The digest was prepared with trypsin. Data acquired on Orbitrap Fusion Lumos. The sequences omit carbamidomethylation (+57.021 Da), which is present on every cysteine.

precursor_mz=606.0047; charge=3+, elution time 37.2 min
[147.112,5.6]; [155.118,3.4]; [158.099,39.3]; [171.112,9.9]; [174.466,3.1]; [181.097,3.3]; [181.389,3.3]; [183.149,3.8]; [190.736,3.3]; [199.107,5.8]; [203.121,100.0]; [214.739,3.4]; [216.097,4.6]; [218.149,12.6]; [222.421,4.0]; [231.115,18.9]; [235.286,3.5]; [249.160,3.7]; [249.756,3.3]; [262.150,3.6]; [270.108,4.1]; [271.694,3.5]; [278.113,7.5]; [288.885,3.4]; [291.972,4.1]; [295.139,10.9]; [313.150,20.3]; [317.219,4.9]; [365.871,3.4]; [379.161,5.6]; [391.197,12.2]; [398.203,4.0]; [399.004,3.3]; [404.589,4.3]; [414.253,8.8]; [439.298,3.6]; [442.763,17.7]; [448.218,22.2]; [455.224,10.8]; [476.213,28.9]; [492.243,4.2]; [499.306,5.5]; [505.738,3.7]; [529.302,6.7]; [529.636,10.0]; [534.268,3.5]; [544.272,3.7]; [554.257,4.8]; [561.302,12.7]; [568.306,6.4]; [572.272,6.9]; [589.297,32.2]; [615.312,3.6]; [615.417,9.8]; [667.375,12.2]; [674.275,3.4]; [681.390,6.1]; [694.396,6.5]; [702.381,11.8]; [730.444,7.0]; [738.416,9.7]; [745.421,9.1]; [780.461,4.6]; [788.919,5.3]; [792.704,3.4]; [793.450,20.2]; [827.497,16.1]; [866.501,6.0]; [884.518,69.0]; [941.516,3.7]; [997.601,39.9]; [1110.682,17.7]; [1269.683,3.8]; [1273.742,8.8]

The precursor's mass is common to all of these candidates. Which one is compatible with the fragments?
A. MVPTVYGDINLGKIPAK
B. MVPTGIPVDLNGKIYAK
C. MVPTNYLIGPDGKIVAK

C (MVPTNYLIGPDGKIVAK). Match counts for b and y ions: 5 for A, 5 for B and 16 for C.

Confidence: very strong, 99%
What each peak is: 147.112 = y1 | 218.149 = y2 | 317.219 = y3 | 615.417 = y6 | 730.444 = y7 | 827.497 = y8 | 414.253 = y8++ | 884.518 = y9 | 442.763 = y9++ | 997.601 = y10 | 499.306 = y10++ | 1110.682 = y11 | 1273.742 = y12 | 694.396 = y13++ | 793.450 = y15++ | 529.302 = y15+++ | 231.115 = b2 | 866.501 = y9-H2O | 203.121 = a2 | 171.112 = int. IG | 181.097 = int. PT-H2O | 199.107 = int. PT | 216.097 = int. TN | 270.108 = int. GPD | 278.113 = int. NY | 295.139 = int. PTN-H2O | 313.150 = int. PTN | 379.161 = int. TNY | 391.197 = int. NYL | 398.203 = int. PDGK | 476.213 = int. PTNY | 492.243 = int. TNYL | 589.297 = int. PTNYL | 702.381 = int. PTNYLI | 529.636 = y15+++ isotope